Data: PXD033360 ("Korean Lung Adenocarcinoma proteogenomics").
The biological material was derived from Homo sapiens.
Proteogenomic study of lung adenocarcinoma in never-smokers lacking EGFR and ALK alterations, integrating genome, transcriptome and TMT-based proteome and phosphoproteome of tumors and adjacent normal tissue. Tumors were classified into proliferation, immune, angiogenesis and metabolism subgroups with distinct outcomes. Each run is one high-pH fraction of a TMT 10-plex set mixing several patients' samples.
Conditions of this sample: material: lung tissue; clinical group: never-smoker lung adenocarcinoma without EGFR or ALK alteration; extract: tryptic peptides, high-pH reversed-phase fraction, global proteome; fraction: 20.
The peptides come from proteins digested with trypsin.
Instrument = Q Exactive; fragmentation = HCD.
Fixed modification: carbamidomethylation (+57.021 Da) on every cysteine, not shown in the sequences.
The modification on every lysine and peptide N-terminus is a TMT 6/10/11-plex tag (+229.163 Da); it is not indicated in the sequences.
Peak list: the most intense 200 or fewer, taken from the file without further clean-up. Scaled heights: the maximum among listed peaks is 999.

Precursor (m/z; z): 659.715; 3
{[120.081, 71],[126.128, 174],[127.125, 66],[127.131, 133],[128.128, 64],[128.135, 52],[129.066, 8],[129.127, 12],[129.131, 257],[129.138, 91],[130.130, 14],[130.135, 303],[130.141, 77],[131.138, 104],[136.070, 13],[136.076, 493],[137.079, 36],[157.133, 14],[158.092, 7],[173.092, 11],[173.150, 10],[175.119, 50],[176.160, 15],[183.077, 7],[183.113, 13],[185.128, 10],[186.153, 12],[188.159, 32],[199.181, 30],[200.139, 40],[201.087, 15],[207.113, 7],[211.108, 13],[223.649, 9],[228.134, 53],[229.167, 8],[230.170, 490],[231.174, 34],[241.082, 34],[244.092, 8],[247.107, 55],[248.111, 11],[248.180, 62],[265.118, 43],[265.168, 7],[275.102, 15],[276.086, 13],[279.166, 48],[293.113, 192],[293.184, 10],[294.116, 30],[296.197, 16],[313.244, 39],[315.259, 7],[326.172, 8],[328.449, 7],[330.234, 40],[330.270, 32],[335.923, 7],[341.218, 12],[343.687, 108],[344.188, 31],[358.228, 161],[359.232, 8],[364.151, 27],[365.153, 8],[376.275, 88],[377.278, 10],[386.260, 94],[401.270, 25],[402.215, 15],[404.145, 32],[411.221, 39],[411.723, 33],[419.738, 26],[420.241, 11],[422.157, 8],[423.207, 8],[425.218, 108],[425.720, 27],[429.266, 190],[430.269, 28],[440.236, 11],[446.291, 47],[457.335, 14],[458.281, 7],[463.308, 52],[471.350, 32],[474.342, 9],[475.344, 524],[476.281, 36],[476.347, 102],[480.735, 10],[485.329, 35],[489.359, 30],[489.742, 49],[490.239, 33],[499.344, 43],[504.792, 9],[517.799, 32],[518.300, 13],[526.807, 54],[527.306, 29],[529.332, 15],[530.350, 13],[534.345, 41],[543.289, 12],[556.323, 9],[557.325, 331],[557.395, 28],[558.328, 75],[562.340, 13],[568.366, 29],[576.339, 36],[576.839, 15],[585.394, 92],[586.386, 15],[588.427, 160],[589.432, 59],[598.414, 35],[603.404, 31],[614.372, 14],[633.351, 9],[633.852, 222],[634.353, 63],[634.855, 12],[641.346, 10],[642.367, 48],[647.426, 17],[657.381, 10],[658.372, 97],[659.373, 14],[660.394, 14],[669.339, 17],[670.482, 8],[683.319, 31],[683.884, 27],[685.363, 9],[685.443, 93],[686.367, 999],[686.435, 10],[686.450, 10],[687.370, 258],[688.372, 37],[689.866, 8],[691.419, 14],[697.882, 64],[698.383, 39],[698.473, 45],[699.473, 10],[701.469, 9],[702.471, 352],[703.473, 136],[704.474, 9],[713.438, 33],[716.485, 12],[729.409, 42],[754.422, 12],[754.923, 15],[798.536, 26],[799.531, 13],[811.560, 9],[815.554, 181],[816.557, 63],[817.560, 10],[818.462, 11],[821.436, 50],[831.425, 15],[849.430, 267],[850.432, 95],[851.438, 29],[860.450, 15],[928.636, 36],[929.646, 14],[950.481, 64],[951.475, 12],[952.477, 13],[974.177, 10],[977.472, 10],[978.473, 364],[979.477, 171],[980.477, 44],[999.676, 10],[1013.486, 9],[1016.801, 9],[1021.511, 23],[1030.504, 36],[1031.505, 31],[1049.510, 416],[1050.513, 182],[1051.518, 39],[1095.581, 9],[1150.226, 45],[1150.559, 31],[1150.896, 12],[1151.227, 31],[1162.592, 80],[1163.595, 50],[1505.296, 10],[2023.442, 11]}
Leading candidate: QAQEYEALLNIKV 99%
Mods: only the fixed ones | Molecular formula: C84[13C]8H151N19[15N]2O26 | Intensity explained: 74% | Organism: Homo sapiens | Cleavage: one end was not made by the enzyme
Marked peaks:
ion	m/z
y2	475.344
y3	588.427
y4	702.471
y5	815.554
y6	928.636
y7	999.676
b1	358.228
b2	429.266
b3	557.325
b4	686.367
b5	849.430
b6	978.473
b7	1049.510
b8	1162.592
y2-18	457.335
y4-17	685.443
y5-17	798.536
b4-17	669.339
b5-18	831.425
a1	330.234
a2	401.270
a3	529.332
a4	658.372
a5	821.436
a6	950.481
a7	1021.511
internal-AL-28	157.133
internal-EA-28	173.092
internal-EA-18	183.077
internal-AL	185.128
internal-LN-28	200.139
internal-EA	201.087
internal-LN	228.134
internal-EY-28	265.118
internal-EY-18	275.102
internal-EY	293.113
internal-LLN	341.218
internal-YEA	364.151
internal-EYE-18	404.145
internal-EYE	422.157
internal-IK	471.350
internal-NIK	585.394
internal-LNIK	698.473
imm Y	136.076
whole tag	230.170
reporter	126.128
reporter	127.125
reporter	127.131
reporter	128.128
reporter	128.135
reporter	129.127
reporter	129.131
reporter	129.138
reporter	130.130
reporter	130.135
reporter	130.141
reporter	131.138
imm Y iso1	137.079
whole tag iso1	231.174
internal-EY iso1	294.116
b1 iso1	359.232
internal-YEA iso1	365.153
b2 iso1	430.269
y2 iso1	476.347
b3 iso1	558.328
y3 iso1	589.432
a4 iso1	659.373
y4-17 iso1	686.450
b4 iso1	687.370
b4 iso2	688.372
internal-LNIK iso1	699.473
y4 iso1	703.473
y4 iso2	704.474
y5 iso1	816.557
y5 iso2	817.560
b5 iso1	850.432
b5 iso2	851.438
y6 iso1	929.646
b6 iso1	979.477
b6 iso2	980.477
b7 iso1	1050.513
b7 iso2	1051.518
b8 iso1	1163.595